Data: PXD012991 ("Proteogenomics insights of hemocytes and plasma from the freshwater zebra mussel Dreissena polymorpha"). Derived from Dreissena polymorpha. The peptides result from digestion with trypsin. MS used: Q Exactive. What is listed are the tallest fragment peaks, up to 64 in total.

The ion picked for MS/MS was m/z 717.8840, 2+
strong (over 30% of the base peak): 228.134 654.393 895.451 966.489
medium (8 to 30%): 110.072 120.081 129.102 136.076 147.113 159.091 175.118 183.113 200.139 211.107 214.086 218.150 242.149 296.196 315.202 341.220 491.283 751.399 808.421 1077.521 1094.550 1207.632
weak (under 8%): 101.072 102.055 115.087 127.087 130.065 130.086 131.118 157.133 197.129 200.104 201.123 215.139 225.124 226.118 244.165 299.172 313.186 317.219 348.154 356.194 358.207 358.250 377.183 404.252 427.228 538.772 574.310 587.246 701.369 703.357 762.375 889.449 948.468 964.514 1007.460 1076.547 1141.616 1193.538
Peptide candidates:
#1 LNIQASGPYSSVAK [near certain]
Elemental formula: C63H103N17O21 | Theoretical neutral mass: 1433.7514 Da | Precursor error: +1.4 ppm | Share of listed intensity explained: 61% | Precursor neutral mass: 1433.753 Da
Peak identities:
- 101.072: Q immonium
- 129.102: y1-H2O
- 130.086: y1-NH3
- 136.076: Y immonium
- 147.113: y1
- 200.104: QA internal
- 200.139: a2
- 201.123: y2-NH3
- 211.107: b2-NH3
- 218.150: y2
- 228.134: b2
- 242.149: IQ internal
- 313.186: IQA internal
- 317.219: y3
- 341.220: b3
- 348.154: PYS internal
- 356.194: NIQ internal
- 404.252: y4
- 427.228: NIQA internal
- 491.283: y5
- 538.772: y11-H2O 2+
- 751.399: y7
- 808.421: y8
- 895.451: y9
- 966.489: y10
- 1076.547: y11-H2O
- 1077.521: y11-NH3
- 1094.550: y11
- 1207.632: y12